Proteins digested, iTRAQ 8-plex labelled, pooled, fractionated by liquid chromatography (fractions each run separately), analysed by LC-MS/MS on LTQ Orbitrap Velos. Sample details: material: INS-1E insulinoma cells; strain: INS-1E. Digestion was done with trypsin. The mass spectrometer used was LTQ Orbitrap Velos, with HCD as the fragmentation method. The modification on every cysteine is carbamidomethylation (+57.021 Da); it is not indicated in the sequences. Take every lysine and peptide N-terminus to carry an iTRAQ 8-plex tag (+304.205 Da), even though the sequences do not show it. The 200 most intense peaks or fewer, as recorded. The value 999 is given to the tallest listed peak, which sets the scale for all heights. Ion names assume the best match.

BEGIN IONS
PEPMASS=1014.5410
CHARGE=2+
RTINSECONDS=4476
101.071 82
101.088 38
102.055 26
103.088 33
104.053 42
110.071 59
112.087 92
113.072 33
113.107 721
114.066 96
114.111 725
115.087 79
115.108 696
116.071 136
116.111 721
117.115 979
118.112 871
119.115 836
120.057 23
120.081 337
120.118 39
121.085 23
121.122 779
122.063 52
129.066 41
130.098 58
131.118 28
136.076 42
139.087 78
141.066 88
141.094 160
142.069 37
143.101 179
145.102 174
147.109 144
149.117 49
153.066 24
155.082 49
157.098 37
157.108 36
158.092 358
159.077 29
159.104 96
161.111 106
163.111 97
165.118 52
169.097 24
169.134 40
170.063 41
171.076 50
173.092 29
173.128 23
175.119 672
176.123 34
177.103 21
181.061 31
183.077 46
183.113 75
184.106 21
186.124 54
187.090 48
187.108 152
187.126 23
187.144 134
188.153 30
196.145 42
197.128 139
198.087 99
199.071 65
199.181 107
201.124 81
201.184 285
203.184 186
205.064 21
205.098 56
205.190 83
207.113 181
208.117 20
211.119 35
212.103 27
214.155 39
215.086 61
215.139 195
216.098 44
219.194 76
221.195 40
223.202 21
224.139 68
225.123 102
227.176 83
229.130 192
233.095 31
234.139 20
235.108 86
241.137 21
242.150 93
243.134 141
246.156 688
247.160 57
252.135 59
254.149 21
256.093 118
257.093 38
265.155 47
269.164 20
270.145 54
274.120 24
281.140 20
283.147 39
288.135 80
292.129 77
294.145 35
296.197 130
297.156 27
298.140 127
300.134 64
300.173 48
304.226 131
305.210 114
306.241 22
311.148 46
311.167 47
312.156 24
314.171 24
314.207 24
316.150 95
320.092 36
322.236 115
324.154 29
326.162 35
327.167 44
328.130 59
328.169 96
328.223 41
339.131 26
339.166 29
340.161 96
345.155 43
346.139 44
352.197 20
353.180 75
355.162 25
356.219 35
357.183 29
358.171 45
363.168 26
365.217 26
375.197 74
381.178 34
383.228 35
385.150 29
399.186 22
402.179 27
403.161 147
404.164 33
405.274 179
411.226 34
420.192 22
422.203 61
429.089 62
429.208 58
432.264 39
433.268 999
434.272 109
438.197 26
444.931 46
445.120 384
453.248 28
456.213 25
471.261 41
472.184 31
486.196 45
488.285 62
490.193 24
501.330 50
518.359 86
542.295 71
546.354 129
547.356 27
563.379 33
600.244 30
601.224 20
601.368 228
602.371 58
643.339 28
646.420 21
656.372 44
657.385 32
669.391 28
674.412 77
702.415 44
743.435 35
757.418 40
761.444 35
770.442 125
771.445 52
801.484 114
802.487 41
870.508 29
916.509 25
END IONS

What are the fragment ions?
175.119 y1 +R; 246.156 y2 +A; 375.197 y3 +E; 488.285 y4 +L; 601.368 y5 +L; 702.415 y6 +T; 801.484 y7 +V; 916.509 y8 +D; 433.268 b1 +Q; 546.354 b2 +L; 674.412 b3 +Q; 761.444 b4 +S; 157.108 y1-H2O; 158.092 y1-NH3; 229.130 y2-NH3; 357.183 y3-H2O; 358.171 y3-NH3; 471.261 y4-NH3; 657.385 b3-NH3; 743.435 b4-H2O; 405.274 a1; 518.359 a2; 646.420 a3; 274.120 internal-SFG-H2O; 292.129 internal-SFG; 296.197 internal-VTL-H2O; 298.140 internal-DVT-H2O; 314.171 internal-LEA; 314.207 internal-VTL; 316.150 internal-DVT; 320.092 internal-GM[+15.9949]D; 328.223 internal-TLL; 345.155 internal-QSF-H2O; 356.219 internal-LLE; 363.168 internal-QSF; 420.192 internal-QSFG; 101.071 immonium Q; 102.055 immonium E; 104.053 immonium M; 112.087 immonium R-NH3; 305.210 whole tag; 113.107 reporter ion; 114.111 reporter ion; 115.108 reporter ion; 116.111 reporter ion; 117.115 reporter ion; 118.112 reporter ion; 119.115 reporter ion; 120.118 reporter ion; 121.122 reporter ion; 176.123 y1 13C; 247.160 y2 13C; 434.272 b1 13C; 547.356 b2 13C; 602.371 y5 13C; 802.487 y7 13C

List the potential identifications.
QLQSFGM[+15.9949]DVTLLEAR
Reliability: confident, 99%